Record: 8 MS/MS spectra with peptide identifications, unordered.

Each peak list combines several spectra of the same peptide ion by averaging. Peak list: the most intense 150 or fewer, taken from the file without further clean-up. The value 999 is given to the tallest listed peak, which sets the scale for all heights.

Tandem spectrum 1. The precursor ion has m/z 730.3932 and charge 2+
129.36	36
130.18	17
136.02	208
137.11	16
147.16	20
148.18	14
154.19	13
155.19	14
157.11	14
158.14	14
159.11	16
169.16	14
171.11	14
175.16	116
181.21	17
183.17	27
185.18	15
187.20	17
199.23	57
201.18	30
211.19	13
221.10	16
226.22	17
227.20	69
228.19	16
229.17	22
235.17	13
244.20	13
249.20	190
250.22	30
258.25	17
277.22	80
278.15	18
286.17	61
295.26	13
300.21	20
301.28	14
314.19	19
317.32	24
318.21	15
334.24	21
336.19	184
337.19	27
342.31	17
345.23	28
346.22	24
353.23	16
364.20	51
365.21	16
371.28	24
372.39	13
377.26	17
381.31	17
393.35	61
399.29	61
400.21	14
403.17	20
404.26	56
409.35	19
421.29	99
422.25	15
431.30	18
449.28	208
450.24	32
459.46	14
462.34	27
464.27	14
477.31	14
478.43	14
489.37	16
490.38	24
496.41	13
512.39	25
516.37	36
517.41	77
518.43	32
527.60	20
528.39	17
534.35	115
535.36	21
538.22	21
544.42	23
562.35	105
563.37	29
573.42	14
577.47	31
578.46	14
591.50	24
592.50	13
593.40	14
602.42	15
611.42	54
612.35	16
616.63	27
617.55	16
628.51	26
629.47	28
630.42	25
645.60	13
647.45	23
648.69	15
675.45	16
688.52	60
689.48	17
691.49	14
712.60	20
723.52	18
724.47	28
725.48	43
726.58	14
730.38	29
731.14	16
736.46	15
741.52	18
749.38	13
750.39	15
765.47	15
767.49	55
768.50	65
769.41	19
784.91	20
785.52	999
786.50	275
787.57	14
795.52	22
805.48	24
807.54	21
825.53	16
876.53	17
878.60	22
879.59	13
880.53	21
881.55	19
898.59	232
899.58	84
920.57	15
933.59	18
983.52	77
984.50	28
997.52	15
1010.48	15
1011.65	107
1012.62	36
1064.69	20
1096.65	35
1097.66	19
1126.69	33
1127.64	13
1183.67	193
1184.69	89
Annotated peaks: y1 175.16, y4 490.38, y5 591.50, y6 688.52, y7 785.52, y7²⁺ 393.35, y8 898.59, y9 1011.65, y10 1126.69, y11 1183.67, b2 277.22, b3 334.24, b4 449.28, b5 562.35, y7-H2O 767.49, y7-NH3 768.50, y8-H2O 880.53, b5-H2O 544.42, a2 249.20, a4 421.29, a5 534.35, a6 647.45, imm. Y 136.02, b4 isotope 450.24, b5 isotope 563.37, y6 isotope 689.48, y7-NH3 isotope 769.41, y7 isotope 786.50, y8 isotope 899.58, y9 isotope 1012.62, y10 isotope 1127.64, y11 isotope 1184.69
Matches:
- IYGDIIPPTLSDR (prob. 0.99)
PTMs: none; Formula: C66H106N16O21; Calculated monoisotopic mass: 1458.7718 Da; Share of listed intensity explained: 57%; Cleavages seen: 9 of 12

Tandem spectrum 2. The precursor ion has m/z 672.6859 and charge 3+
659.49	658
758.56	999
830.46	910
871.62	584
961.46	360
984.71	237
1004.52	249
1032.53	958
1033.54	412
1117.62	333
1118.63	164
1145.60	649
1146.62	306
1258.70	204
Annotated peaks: y7 659.49, y8 758.56, y9 871.62, y10 984.71, b8 830.46, b9 961.46, b10 1032.53, b11 1145.60, b12 1258.70, a10 1004.52, b10 isotope 1033.54, b11 isotope 1146.62
Matches:
- GREDVSGEMALLVEGLGVGK (prob. 0.90)
PTMs: none; Formula: C85H146N24O30S; Calculated monoisotopic mass: 2015.0357 Da; Share of listed intensity explained: 93%; Cleavages seen: 6 of 19

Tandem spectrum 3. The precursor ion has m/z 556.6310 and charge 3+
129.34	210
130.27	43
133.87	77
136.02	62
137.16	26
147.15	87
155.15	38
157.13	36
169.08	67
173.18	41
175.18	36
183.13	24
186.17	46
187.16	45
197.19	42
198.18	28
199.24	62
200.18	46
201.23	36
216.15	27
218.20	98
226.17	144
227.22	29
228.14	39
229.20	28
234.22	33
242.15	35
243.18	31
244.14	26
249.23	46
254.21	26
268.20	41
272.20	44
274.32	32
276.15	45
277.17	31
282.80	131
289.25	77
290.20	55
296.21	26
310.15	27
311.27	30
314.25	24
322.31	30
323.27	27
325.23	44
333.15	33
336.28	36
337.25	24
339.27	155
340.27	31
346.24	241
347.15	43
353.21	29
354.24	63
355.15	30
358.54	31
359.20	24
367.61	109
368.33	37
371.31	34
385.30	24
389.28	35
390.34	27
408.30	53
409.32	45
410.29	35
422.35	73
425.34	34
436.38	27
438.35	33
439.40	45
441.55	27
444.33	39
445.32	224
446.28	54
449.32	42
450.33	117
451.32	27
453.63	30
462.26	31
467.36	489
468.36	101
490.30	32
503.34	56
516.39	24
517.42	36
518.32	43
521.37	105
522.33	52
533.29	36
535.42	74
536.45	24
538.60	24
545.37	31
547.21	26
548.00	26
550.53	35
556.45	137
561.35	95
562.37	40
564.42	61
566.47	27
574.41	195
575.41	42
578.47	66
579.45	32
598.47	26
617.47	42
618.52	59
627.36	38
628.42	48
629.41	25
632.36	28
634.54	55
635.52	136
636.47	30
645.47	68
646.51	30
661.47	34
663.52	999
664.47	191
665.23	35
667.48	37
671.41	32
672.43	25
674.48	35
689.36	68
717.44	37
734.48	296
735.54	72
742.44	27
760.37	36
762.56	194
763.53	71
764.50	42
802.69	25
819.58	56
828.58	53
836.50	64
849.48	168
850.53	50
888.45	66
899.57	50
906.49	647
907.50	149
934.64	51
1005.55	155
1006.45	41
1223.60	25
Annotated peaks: y1 147.15, y2 218.20, y3 289.25, y4 346.24, y5 445.32, y6 574.41, y7 734.48, y7²⁺ 367.61, y8 849.48, y9 906.49, y10 1005.55, b2 226.17, b3 354.24, b4 467.36, b5 564.42, b5²⁺ 282.80, b6 663.52, b7 762.56, b8 819.58, b9 934.64, b11 1223.60, b4-NH3 450.33, a6 635.52, y5 isotope 446.28, b4-NH3 isotope 451.32, b4 isotope 468.36, y6 isotope 575.41, b6 isotope 664.47, y7 isotope 735.54, b7 isotope 763.53, y8 isotope 850.53, y9 isotope 907.50, y10 isotope 1006.45
Matches:
- KPQLPVVGDC(cam)EVGAAK (prob. 0.99)
PTMs: carbamidomethylation on C10; Formula: C72H122N20O23S; Calculated monoisotopic mass: 1666.8712 Da; Share of listed intensity explained: 53%; Cleavages seen: 14 of 15

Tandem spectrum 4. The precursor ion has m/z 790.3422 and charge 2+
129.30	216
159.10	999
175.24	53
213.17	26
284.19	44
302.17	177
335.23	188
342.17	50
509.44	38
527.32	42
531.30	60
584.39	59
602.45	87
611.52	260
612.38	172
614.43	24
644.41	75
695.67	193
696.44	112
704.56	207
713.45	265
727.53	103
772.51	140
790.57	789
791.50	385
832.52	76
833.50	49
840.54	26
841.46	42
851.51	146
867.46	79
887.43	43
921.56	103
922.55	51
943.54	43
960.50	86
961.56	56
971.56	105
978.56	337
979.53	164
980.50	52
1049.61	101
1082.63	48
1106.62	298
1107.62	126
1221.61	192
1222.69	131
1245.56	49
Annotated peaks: y3 335.23, y5 612.38, y6 713.45, y8 921.56, y9 978.56, y10 1049.61, y11 1106.62, y12 1221.61, y12²⁺ 611.52, y13²⁺ 704.56, b5 531.30, b9 867.46, b11 1082.63, b12 1245.56, y7-H2O 832.52, y9-H2O 960.50, b3-NH3 342.17, b6-H2O 584.39, b6 or y12-H2O²⁺ 602.45, imm. W 159.10, y8 isotope 922.55, y9 isotope 979.53, y11 isotope 1107.62, y12 isotope 1222.69
Matches:
- GDWN(deam)GAGAHTNYSTK (prob. 0.99)
PTMs: deamidation on N4; Formula: C67H94N20O25; Calculated monoisotopic mass: 1578.6699 Da; Share of listed intensity explained: 58%; Cleavages seen: 10 of 14

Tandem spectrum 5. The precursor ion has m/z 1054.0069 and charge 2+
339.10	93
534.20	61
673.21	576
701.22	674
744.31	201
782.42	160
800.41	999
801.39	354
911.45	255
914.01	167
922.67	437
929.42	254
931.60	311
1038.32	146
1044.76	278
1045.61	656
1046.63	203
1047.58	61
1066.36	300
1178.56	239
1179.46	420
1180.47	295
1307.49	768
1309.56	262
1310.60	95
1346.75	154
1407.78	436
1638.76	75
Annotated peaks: y8 800.41, y11 1178.56, y12 1309.56, b5 701.22, b7 929.42, b8 1066.36, b9 1179.46, b10 1307.49, b16²⁺ 931.60, y8-H2O 782.42, y9-NH3 911.45, y16-H2O²⁺ 914.01, b12-H2O²⁺ 744.31, a5 673.21, a8 1038.32, y16²⁺ or b16-H2O²⁺ 922.67, prec-H2O²⁺ 1044.76, y8 isotope 801.39, b9 isotope 1180.47, y12 isotope 1310.60
Matches:
- FDWDHPMHLQPTSPTAVK (prob. 0.90)
PTMs: none; Formula: C96H139N25O27S; Calculated monoisotopic mass: 2105.9993 Da; Share of listed intensity explained: 81%; Cleavages seen: 7 of 17

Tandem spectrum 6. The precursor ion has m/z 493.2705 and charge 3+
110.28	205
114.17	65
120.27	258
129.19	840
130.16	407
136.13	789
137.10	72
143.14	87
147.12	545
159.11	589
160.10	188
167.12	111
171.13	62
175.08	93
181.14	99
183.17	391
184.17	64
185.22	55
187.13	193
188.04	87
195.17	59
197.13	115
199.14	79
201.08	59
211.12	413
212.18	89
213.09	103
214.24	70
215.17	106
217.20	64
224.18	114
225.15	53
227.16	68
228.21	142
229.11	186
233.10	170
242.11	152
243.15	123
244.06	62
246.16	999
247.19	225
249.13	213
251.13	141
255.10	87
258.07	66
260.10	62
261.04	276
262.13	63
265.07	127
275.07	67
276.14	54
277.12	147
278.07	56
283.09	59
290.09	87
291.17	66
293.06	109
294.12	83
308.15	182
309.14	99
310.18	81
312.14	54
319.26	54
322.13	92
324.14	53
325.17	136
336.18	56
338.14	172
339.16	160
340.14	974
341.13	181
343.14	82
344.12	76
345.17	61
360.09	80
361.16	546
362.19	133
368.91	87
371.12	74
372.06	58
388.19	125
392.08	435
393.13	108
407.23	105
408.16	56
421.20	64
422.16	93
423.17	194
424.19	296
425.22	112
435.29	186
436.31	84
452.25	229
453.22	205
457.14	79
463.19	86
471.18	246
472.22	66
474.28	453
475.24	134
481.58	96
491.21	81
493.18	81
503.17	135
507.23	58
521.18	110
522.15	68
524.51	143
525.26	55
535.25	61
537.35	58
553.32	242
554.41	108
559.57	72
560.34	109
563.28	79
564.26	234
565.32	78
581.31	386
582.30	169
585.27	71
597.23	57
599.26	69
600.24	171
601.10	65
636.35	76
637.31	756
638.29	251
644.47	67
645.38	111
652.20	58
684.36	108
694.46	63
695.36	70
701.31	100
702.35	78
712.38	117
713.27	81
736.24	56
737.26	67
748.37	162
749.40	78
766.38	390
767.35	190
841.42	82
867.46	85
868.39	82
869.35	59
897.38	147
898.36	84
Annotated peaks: y1 147.12, y2 246.16, y3 361.16, y4 474.28, y5 637.31, y6 766.38, y7 897.38, b2 242.11, b4 452.25, b5 581.31, b6 712.38, b7 841.42, b7²⁺ 421.20, y2-NH3 229.11, y3-H2O 343.14, b2-H2O 224.18, b4-NH3 435.29, b5-H2O 563.28, b5-NH3 564.26, imm. Y 136.13, y3 isotope 362.19, y4 isotope 475.24, b5-NH3 isotope 565.32, b5 isotope 582.30, y5 isotope 638.29, y6 isotope 767.35, y7 isotope 898.36
Matches:
- KLPLEMEYIDVK (prob. 0.99)
PTMs: none; Formula: C68H112N14O20S; Calculated monoisotopic mass: 1476.7898 Da; Share of listed intensity explained: 32%; Cleavages seen: 9 of 11

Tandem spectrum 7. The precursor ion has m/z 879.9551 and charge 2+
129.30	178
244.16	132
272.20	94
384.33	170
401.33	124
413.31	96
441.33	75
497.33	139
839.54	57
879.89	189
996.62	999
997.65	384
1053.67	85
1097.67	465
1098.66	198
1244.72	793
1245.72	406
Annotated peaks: y3 401.33, y8 996.62, y9 1097.67, y10 1244.72, b3 244.16, y7-H2O²⁺ 441.33, b6-H2O 497.33, y3-NH3 or b5-H2O 384.33, y8 isotope 997.65, y9 isotope 1098.66, y10 isotope 1245.72
Matches:
- GGETGIFTPMHMVLLR (prob. 0.90)
PTMs: none; Formula: C78H127N21O21S2; Calculated monoisotopic mass: 1757.8957 Da; Share of listed intensity explained: 85%; Cleavages seen: 5 of 15

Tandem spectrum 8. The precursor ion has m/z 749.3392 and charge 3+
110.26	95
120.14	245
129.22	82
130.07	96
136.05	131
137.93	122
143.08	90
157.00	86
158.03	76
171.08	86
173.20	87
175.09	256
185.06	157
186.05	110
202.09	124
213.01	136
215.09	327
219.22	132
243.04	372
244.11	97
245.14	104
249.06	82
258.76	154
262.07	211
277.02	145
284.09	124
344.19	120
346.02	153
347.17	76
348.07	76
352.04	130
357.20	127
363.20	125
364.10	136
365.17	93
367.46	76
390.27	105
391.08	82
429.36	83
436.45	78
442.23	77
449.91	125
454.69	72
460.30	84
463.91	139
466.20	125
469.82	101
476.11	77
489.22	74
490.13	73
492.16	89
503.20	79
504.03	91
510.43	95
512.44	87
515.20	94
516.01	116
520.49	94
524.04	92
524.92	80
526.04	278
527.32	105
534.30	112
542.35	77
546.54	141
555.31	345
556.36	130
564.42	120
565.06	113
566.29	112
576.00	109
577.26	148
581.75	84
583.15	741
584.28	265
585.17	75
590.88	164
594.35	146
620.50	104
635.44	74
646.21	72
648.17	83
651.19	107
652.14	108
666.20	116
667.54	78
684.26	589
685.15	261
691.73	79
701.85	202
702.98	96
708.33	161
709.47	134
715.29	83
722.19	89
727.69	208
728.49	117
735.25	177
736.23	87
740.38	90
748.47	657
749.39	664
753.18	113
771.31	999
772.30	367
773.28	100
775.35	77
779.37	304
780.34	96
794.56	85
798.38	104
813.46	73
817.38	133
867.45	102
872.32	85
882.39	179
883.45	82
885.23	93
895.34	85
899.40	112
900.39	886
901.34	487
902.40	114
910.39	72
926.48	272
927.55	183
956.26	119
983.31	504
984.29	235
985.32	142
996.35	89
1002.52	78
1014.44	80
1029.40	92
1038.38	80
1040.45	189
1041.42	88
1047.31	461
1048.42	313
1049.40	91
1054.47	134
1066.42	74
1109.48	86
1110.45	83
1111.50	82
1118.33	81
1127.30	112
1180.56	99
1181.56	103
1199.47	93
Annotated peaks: y1 175.09, y2 262.07, y3 363.20, y5 583.15, y6 684.26, y7 771.31, y8 900.39, y9 1047.31, y10 1118.33, y16²⁺ 895.34, y18²⁺ 1002.52, b2 243.04, b3 344.19, b6 708.33, b7 779.37, b7²⁺ 390.27, b8 926.48, b11 1199.47, y1-H2O 157.00, y9-H2O 1029.40, a2 215.09, b5 or y11-H2O²⁺ 594.35, imm. Y 136.05, y5 isotope 584.28, y6 isotope 685.15, y7 isotope 772.30, b7 isotope 780.34, y8 isotope 901.34, b8 isotope 927.55, y9 isotope 1048.42
Matches:
- IETLHNAFN(deam)SAM(ox)ESTGYTSR (prob. 0.90)
- IETLHN(deam)AFNSAM(ox)ESTGYTSR (prob. 0.10)
PTMs: deamidation on N9 and oxidation on M12; Formula: C94H144N26O36S; Calculated monoisotopic mass: 2244.9957 Da; Share of listed intensity explained: 37%; Cleavages seen: 15 of 19

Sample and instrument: This one is from Zea mays. Method used for fragmentation: HCD. Fragment masses are of low resolution, good to about 0.5 m/z.